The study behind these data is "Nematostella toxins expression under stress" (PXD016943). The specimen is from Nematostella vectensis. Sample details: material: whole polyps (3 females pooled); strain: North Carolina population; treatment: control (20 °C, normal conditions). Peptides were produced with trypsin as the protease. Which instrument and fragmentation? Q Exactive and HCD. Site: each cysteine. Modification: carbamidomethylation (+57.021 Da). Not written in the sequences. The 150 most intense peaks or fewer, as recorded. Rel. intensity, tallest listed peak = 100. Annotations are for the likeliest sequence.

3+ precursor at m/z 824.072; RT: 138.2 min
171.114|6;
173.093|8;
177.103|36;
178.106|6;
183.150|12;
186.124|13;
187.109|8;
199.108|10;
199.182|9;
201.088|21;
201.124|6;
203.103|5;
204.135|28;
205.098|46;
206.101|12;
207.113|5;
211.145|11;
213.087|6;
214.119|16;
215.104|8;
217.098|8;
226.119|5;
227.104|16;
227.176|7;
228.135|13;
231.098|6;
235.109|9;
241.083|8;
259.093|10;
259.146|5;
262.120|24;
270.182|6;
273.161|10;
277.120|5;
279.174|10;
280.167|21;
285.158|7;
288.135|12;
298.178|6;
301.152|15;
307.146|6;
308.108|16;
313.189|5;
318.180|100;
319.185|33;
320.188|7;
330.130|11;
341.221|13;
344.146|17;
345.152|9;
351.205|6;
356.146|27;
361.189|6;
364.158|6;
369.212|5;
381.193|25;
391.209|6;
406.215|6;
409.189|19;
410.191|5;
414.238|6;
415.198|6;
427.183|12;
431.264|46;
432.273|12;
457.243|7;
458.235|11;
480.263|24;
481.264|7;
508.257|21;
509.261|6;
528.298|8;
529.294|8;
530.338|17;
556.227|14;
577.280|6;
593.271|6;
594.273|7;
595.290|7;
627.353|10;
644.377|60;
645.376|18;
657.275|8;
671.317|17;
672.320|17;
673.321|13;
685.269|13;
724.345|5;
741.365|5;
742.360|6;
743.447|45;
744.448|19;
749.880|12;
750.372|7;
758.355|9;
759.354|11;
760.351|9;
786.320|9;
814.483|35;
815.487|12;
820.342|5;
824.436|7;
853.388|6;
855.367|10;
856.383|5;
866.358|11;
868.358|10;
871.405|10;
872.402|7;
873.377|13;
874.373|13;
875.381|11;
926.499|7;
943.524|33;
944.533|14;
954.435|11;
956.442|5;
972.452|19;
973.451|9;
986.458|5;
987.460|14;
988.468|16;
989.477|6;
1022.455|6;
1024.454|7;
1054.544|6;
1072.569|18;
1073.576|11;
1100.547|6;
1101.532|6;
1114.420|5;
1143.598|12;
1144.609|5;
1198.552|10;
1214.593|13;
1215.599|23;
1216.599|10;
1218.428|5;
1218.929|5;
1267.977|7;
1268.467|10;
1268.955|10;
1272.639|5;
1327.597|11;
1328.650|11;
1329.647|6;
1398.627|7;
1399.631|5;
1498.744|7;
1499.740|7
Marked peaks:
171.114 → AV internal
173.093 → EA-CO internal
177.103 → a(2)
178.106 → a(2)+i
186.124 → y(2)-H2O
187.109 → y(2)-NH3
199.108 → TP internal
201.088 → EA internal
203.103 → ET-CO internal
204.135 → y(2)
205.098 → b(2)
206.101 → b(2)+i
207.113 → SF-CO internal
213.087 → ET-H2O internal
214.119 → VN internal
217.098 → SF-H2O internal
227.104 → PE internal
228.135 → LN internal
231.098 → ET internal
235.109 → SF internal
241.083 → EE-H2O internal
259.093 → EE internal
262.120 → b(3)
277.120 → FE internal
285.158 → AVN internal
301.152 → y(3)-NH3
313.189 → VNV internal
318.180 → y(3)
319.185 → y(3)+i
320.188 → y(3)+2i
330.130 → EEA internal
356.146 → PEE internal
381.193 → a(4)
409.189 → b(4)
410.191 → b(4)+i
414.238 → y(4)-NH3
427.183 → PEEA internal
431.264 → y(4)
480.263 → a(5)
481.264 → a(5)+i
508.257 → b(5)
509.261 → b(5)+i
530.338 → y(5)
556.227 → PEEAE internal
577.280 → b(6)-H2O
595.290 → b(6)
627.353 → y(6)-NH3
644.377 → y(6)
645.376 → y(6)+i
685.269 → PEEAEE internal
724.345 → b(7)-H2O
741.365 → y(14)-NH3(2+)
742.360 → b(7)
743.447 → y(7)
744.448 → y(7)+i
749.880 → y(14)(2+)
814.483 → y(8)
815.487 → y(8)+i
853.388 → b(8)-H2O
871.405 → b(8)
872.402 → b(8)+i
926.499 → y(9)-NH3
943.524 → y(9)
944.533 → y(9)+i
954.435 → b(9)-H2O
972.452 → b(9)
973.451 → b(9)+i
1072.569 → y(10)
1073.576 → y(10)+i
1143.598 → y(11)
1144.609 → y(11)+i
1198.552 → b(11)
1272.639 → y(12)
1327.597 → b(12)
1398.627 → b(13)
1399.631 → b(13)+i
1498.744 → y(14)
1499.740 → y(14)+i
Assignment: GFGFVSFETPEEAEEAVNVLNGK (99%)
Mods: none
Bond coverage: 19 of 22
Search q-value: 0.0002
From protein: Polyadenylate-binding protein (NEMVEDRAFT_v1g230864, A7SSV8)
Organism: Nematostella vectensis
Neutral mass: 2469.194 Da